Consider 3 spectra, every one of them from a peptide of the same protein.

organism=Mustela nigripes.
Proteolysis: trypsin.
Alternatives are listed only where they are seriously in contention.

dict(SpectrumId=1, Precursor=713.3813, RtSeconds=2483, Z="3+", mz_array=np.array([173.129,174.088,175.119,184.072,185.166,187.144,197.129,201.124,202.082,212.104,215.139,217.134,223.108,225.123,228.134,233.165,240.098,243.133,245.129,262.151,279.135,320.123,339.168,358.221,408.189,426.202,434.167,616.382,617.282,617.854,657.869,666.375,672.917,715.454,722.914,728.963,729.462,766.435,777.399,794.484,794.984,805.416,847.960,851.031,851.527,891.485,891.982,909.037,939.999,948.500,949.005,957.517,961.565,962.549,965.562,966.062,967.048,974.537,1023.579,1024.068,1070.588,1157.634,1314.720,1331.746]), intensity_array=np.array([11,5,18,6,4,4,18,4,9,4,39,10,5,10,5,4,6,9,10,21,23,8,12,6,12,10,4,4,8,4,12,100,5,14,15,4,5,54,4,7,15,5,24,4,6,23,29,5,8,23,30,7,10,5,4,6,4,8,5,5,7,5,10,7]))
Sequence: ELNSYSIPFLGSDVSVVRR
Estimated confidence: near certain, 99%
Assignments: int(SI-CO) (173.129), int(NS-CO) (174.088), y(1) (175.119), int(NS-H2O) (184.072), int(SI) (201.124), int(NS) (202.082), a(2) (215.139), int(PF-CO) (217.134), b(2)-H2O (225.123), int(LN) (228.134), b(2) (243.133), int(PF) (245.129), b(3)-H2O (339.168), b(4)-H2O (426.202), y(5) (616.382), y(11)++ (617.854), y(12)-NH3++ (657.869), y(12)++ (666.375), y(6) (715.454), y(13)++ (722.914), y(14)++ (766.435), y(15)++ (847.960), y(16)++ (891.485), y(16)++ M+1 (891.982), y(17)-NH3++ (939.999), y(17)++ (948.500), y(17)++ M+1 (949.005), y(9)-NH3 (957.517), y(9) (974.537), y(10)-NH3 (1070.588), y(12)-NH3 (1314.720), y(12) (1331.746)

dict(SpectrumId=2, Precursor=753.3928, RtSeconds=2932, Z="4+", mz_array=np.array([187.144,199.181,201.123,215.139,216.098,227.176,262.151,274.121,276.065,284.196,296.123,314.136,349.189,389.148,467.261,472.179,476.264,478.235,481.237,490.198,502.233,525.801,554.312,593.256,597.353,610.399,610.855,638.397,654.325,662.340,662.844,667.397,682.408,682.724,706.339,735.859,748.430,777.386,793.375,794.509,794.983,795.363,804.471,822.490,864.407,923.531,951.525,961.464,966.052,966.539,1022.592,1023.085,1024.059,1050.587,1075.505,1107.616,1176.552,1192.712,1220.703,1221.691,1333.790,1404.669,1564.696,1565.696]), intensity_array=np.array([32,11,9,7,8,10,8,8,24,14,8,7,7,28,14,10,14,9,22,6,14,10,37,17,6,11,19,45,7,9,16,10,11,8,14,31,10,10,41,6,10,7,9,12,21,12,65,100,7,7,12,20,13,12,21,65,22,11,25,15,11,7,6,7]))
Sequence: LGRPTLPSEVGIIIC[Carbamidomethyl]DITNPASLDEMAK
Estimated confidence: near certain, 99%
Assignments: int(TL-CO) (187.144), int(II-CO) (199.181), y(2)-NH3 (201.123), int(TL) (215.139), int(TN) (216.098), int(II) (227.176), int(IC[Carbamidomethyl]) (274.121), int(C[Carbamidomethyl]D) (276.065), int(GII) (284.196), int(PSE-H2O) (296.123), int(PSE) (314.136), y(3) (349.189), int(IC[Carbamidomethyl]D) (389.148), b(9)-H2O++ (467.261), b(9)++ (476.264), y(4) (478.235), y(9)++ (481.237), int(C[Carbamidomethyl]DIT) (490.198), int(IIC[Carbamidomethyl]D) (502.233), b(10)++ (525.801), b(11)++ (554.312), y(5) (593.256), a(6) (610.399), b(12)++ (610.855), b(6) (638.397), b(13)++ (667.397), y(6) (706.339), y(7) (793.375), b(8)-H2O (804.471), b(8) (822.490), y(8) (864.407), a(9) (923.531), b(9) (951.525), y(9) (961.464), a(10) (1022.592), b(10) (1050.587), y(10) (1075.505), b(11) (1107.616), y(11) (1176.552), b(12) (1220.703), b(13) (1333.790), y(13) (1404.669), y(14) (1564.696), y(14) M+1 (1565.696)

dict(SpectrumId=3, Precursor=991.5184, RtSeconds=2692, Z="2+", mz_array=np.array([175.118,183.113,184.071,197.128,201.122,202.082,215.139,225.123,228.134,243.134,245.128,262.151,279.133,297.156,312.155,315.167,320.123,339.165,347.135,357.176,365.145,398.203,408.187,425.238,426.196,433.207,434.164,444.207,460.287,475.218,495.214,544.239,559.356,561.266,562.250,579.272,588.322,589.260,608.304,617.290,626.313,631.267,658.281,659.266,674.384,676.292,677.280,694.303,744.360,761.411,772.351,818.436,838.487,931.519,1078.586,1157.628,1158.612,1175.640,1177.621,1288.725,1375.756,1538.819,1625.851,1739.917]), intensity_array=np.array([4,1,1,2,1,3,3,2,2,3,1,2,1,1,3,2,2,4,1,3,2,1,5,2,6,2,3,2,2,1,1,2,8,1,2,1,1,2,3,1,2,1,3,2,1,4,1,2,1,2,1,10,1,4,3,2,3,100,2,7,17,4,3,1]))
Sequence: ELNSYSIPFLGSDVSVVR
Estimated confidence: near certain, 99%
Assignments: y(1) (175.118), int(SI-H2O) (183.113), int(NS-H2O) (184.071), int(SI) (201.122), int(NS) (202.082), a(2) (215.139), b(2)-H2O (225.123), int(LN) (228.134), b(2) (243.134), int(PF) (245.128), int(LNS-H2O) (297.156), int(LNS) (315.167), b(3)-H2O (339.165), int(NSY-H2O) (347.135), b(3) (357.176), int(NSY) (365.145), b(4)-H2O (426.196), b(4) (444.207), y(4) (460.287), y(5) (559.356), y(11)++ (588.322), b(5)-H2O (589.260), int(PFLGSD) (617.290), y(6) (674.384), b(6)-H2O (676.292), b(6)-NH3 (677.280), b(6) (694.303), y(7) (761.411), y(8) (818.436), y(9) (931.519), y(10) (1078.586), y(11)-H2O (1157.628), y(11)-NH3 (1158.612), y(11) (1175.640), y(12) (1288.725), y(13) (1375.756), y(14) (1538.819), y(15) (1625.851)

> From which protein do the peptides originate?
Saccharopine dehydrogenase-like oxidoreductase (SCCPDH, M3YWJ7, Mustela putorius).

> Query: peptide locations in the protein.
LGRPTLPSEVGIIICDITNPASLDEMAK (63-90), ELNSYSIPFLGSDVSVVR (240-257), ELNSYSIPFLGSDVSVVRR (240-258).

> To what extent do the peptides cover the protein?
Coverage = 47/429 residues = 11%.